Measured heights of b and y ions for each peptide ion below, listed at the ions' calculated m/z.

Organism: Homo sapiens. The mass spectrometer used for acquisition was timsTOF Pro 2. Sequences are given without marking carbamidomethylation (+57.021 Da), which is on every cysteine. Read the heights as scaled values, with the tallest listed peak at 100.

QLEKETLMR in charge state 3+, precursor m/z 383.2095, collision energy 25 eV
306.159 100 y2
389.218 37 y6^2
419.243 71 y3
499.287 8 b4
510.281 9 y8^2
520.291 35 y4
649.334 46 y5
777.429 17 y6

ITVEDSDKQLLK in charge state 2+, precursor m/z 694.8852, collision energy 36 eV
260.197 50 y2
373.281 100 y3
443.250 48 b4
501.340 23 y4
831.493 50 y7
946.520 48 y8
1016.490 46 b9
1075.563 44 y9
1174.631 83 y10
1242.658 48 b11

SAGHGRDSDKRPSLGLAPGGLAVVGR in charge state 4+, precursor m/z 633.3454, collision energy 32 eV
232.140 48 y2
331.209 17 y3
353.157 45 b4
413.251 100 y9^2
430.277 67 y4
501.314 73 y5
614.398 61 y6
671.420 17 y7
681.306 48 b7
728.441 91 y8
761.379 17 b15^2
817.922 34 b16^2
825.494 16 y9
853.440 34 b17^2
883.365 86 b9
958.988 36 b20^2
1015.530 34 b21^2

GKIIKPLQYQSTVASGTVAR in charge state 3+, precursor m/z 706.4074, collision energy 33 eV
299.208 13 b3
412.292 30 b4
439.795 45 b8^2
446.272 5 y4
503.294 29 y5
521.326 35 b9^2
540.387 13 b5
585.356 18 b10^2
590.326 60 y6
620.320 11 y12^2
628.872 18 b11^2
661.363 100 y7
679.396 5 b12^2
684.349 11 y13^2
728.930 23 b13^2
750.524 18 b7
760.431 31 y8
764.448 6 b14^2
789.418 32 y15^2
807.964 24 b15^2
853.465 26 y16^2
861.479 34 y9
878.582 33 b8
910.007 40 y17^2
948.511 20 y10
966.549 5 y18^2
1030.597 6 y19^2
1041.646 5 b9
1076.569 5 y11
1169.704 24 b10
1239.633 28 y12
1256.736 10 b11
1357.784 18 b12
1367.691 10 y13

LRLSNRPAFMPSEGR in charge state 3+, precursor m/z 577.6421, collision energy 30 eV
273.138 73 y5^2
370.730 95 b6^2
454.775 60 b8^2
528.309 18 b9^2
545.268 75 y5
574.287 100 y10^2
584.351 58 b5
593.829 47 b10^2
631.309 20 y11^2
642.356 47 b11^2
674.825 93 y12^2
676.308 64 y6
685.872 82 b12^2
731.367 82 y13^2
740.453 47 b6
750.393 95 b13^2
778.904 65 b14^2
823.377 22 y7
894.414 47 y8
991.467 100 y9

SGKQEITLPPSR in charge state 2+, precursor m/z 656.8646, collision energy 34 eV
262.151 22 y2
273.156 21 b3
359.204 12 y3
401.214 56 b4
456.257 83 y4
530.257 9 b5
569.341 100 y5
643.341 57 b6
670.388 56 y6
744.389 46 b7
783.472 19 y7
857.473 9 b8
912.515 25 y8
1040.573 46 y9

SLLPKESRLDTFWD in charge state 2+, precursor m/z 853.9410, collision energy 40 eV
314.207 59 b3
1039.484 43 y8
1168.527 100 y9
1240.690 71 b11
1296.622 47 y10
1393.675 53 y11

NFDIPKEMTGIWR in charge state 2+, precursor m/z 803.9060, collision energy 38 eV
262.119 33 b2
377.146 100 b3
490.230 14 b4
531.304 51 y4
587.282 25 b5
892.435 12 y7
1117.582 47 y9
1133.530 40 b10
1230.666 12 y10
1345.693 12 y11

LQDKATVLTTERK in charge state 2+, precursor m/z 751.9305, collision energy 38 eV
242.150 71 b2
303.214 33 y2
357.177 49 b3
432.257 28 y3
485.272 65 b4
533.304 100 y4
556.309 71 b5
634.352 32 y5
657.357 33 b6
747.436 71 y6
756.425 49 b7
846.504 33 y7
869.509 60 b8
947.552 36 y8
1018.589 35 y9
1146.684 15 y10
1261.711 43 y11

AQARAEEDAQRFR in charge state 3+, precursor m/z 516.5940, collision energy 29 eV
271.140 8 b3
314.164 8 b6^2
322.187 9 y2
339.196 100 y5^2
396.709 34 y6^2
427.241 29 b4
436.199 3 b8^2
461.230 24 y7^2
478.288 7 y3
498.278 16 b5
525.752 16 y8^2
561.270 26 y9^2
606.347 4 y4
613.797 11 b11^2
627.321 16 b6
639.321 13 y10^2
677.384 10 y5
756.363 12 b7
871.390 10 b8
942.428 4 b9
1050.496 4 y8

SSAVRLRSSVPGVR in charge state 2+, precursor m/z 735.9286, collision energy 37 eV
428.262 64 y4
501.278 20 b5
527.330 43 y5
614.362 36 y6
701.394 18 y7
857.495 100 y8
1296.738 79 b13